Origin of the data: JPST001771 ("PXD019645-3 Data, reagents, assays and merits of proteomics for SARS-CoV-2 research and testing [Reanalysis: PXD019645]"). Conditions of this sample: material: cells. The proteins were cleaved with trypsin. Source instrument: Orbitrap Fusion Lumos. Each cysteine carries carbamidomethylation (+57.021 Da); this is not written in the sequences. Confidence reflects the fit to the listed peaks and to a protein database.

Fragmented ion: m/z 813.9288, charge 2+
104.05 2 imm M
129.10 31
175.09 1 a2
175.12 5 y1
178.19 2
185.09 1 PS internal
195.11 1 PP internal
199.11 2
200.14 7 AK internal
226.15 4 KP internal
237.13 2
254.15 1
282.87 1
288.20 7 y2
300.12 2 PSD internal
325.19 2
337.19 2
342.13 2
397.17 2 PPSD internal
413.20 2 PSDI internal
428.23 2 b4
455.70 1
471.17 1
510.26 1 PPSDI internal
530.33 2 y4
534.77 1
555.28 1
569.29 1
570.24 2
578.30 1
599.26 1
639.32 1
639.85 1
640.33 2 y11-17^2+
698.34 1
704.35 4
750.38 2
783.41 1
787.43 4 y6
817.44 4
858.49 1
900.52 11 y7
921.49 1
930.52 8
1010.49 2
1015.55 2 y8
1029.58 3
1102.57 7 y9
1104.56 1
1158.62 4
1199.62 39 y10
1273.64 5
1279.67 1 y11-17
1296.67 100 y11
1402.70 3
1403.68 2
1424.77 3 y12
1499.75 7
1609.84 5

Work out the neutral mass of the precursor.
Neutral mass = 2 × (m/z − 1.00728) = 1625.843 Da.

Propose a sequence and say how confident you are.
MAKPPSDIQEIELR
Assignment confidence: high

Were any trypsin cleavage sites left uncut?
There are none.